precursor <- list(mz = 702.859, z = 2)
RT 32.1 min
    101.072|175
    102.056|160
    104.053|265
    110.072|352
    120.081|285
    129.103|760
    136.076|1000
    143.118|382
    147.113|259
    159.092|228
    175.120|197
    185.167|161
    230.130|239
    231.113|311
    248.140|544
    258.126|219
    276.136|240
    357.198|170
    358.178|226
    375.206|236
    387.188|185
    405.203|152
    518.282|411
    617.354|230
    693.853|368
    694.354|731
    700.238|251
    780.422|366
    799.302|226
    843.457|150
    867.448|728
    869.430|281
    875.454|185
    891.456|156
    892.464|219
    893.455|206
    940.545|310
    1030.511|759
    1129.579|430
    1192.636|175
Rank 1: QFVYSYVLEEK - 0.99
Bond coverage: 8 of 10
Protein: Uncharacterized protein YPO0396 (SAMN02745219_02383, A0A1M6INZ1)
Neutral mass: 1403.703 Da
Annotated peaks: {"a1": 101.072, "imm E": 102.056, "imm F": 120.081, "y1-H2O": 129.103, "imm Y": 136.076, "y1": 147.113, "a2": 248.140, "b2-H2O": 258.126, "b2": 276.136, "b3-H2O": 357.198, "b3-NH3": 358.178, "b3": 375.206, "y3-H2O": 387.188, "y3": 405.203, "y4": 518.282, "y5": 617.354, "precursor-H2O²⁺": 693.853, "precursor-NH3²⁺": 694.354, "y6": 780.422, "y7": 867.448, "b7-H2O": 869.430, "y8": 1030.511, "y9": 1129.579}

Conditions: The material is from Desulfofundulus sp. TPOSR. Experimental condition: strain: TPOSR (DSM 110707); genome: GCF_011393055.1; material: cells; treatment: lactate (20 mM) as electron donor; time: mid-exponential phase. The protease used was trypsin. Fragmentation by HCD; spectra measured on Orbitrap Exploris 480.